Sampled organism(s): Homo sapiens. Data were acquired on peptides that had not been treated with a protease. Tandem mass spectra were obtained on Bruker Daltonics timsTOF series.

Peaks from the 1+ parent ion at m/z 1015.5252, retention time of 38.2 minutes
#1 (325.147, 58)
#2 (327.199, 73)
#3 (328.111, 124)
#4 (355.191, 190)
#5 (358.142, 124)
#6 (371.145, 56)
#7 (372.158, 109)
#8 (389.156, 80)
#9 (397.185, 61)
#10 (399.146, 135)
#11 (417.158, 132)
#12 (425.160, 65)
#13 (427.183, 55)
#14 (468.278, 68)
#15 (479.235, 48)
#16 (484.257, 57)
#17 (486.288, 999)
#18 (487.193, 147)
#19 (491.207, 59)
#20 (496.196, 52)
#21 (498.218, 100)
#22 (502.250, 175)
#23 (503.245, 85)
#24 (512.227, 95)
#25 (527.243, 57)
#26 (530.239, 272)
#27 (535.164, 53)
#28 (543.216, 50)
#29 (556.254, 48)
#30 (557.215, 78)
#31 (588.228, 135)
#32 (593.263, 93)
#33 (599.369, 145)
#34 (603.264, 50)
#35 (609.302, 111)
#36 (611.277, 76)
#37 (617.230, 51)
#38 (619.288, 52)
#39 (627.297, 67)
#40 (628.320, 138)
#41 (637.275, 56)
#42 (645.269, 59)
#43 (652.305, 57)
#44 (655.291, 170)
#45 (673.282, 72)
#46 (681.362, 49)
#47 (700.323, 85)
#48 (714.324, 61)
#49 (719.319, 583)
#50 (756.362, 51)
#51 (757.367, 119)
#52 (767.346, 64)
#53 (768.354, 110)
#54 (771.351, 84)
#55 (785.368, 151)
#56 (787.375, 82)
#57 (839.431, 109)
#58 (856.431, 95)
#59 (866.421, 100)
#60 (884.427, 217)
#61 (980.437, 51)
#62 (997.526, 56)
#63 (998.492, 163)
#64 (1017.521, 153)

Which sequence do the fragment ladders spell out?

The uncharged mass of the precursor at m/z 1015.5252 (1+) is 1014.518 Da.

Reading from the N-terminal end, the b series starts at a proton (1.007):
b ion 417.158: +416.151 = an unread stretch
b ion 530.239: +113.081 = L/I
b ion 627.297: +97.058 = P
b ion 714.324: +87.027 = S
b ion 785.368: +71.044 = A
b ion 884.427: +99.059 = V
Spacing between the final b ion and MH+ minus water: 113.09 = L/I

Putting the steps together: [416.151]LPSAVL. This is not a full sequence. Mass does not tell L from I, so L stands for either.

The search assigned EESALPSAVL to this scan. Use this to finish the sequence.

416.151 = EESA (calculated 416.154)
Total: 1014.523 Da calculated, 1014.518 Da from the precursor.

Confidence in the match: 99%
Explained peaks: 486.288: y5+ | 530.239: b5+ | 884.427: b9+ | 355.191: PSAV internal | 502.250: a5+ | 998.492: precursor-NH3+ | 785.368: b8+ | 599.369: y6+ | 417.158: b4+ | 757.367: a8+ | 866.421: b9-H2O+ | 512.227: b5-H2O+ | 856.431: a9+ | 503.245: a5+ M+1 | 468.278: y5-H2O+ | 627.297: b6+ | 767.346: b8-H2O+ | 714.324: b7+ | 997.526: precursor-H2O+